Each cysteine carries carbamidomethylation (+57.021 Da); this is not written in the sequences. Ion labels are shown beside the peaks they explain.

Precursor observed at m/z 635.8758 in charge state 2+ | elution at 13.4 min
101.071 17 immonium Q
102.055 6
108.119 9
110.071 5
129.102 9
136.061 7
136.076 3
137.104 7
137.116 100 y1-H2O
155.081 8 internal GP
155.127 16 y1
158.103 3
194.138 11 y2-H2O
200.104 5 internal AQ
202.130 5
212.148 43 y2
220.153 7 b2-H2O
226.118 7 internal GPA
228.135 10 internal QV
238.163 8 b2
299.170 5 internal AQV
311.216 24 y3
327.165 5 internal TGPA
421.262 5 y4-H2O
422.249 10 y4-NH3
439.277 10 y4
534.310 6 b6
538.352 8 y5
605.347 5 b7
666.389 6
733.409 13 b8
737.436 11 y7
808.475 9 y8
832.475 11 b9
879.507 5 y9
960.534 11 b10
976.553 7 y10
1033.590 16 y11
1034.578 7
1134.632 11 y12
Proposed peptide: K[+8.0142]TGPAAAQVQVGK[+8.0142]
Match confidence: very high, 99%
PTMs: a heavy SILAC label on K1 and a heavy SILAC label on K13; Elemental formula: C42[13C]12H95N13[15N]4O17; Intensity explained: 86%; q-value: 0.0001; From protein: Treacle protein (TCOF1, Q13428); Organism: Homo sapiens; Observed mass: 1269.737 Da; Order not fixed by the main ion series: none

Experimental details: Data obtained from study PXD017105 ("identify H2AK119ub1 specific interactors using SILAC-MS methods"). The sample comes from Homo sapiens. The sample: strain: HEK293T; material: nuclear extract pull-down; extract: mononucleosome pull-down, in-gel digest; bait: H2AK119ub1 mononucleosome and unmodified H2A mononucleosome mixed. The protease here was trypsin. Acquisition: HCD on Q Exactive.